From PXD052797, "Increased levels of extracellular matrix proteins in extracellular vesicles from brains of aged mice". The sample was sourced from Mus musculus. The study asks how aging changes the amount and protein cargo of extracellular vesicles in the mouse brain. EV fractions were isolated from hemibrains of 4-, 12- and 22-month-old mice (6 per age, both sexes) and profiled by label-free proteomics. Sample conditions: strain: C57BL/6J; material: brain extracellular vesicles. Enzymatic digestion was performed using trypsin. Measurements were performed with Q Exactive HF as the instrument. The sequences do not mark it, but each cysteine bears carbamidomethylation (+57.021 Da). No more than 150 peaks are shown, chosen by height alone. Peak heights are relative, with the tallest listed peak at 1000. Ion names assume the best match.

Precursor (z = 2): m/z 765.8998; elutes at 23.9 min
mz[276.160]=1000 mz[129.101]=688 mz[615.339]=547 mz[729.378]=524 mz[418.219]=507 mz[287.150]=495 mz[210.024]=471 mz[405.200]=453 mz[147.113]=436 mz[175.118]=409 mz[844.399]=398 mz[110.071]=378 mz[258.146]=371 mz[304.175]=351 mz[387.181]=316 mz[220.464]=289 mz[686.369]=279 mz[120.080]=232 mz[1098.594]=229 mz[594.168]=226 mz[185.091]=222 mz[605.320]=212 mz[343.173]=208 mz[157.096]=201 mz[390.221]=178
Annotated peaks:
- 147.113: y_1 +K
- 276.160: y_2 +E
- 405.200: y_3 +E
- 605.320: y_5 +SL
- 304.175: b_2 +FR
- 418.219: b_3 +N
- 129.101: y_1-H2O
- 258.146: y_2-H2O
- 387.181: y_3-H2O
- 287.150: b_2-NH3
- 390.221: a_3
- 120.080: Imm-F
Leading candidate: FRNPPGKESLEEK
Estimated confidence: firm
PTMs: none; Error: +0.8 ppm; Share of listed intensity explained: 54%; Source protein: Cell cycle control protein 50A (Tmem30a, Q8VEK0); Location: 216-228; Measured neutral mass: 1529.785 Da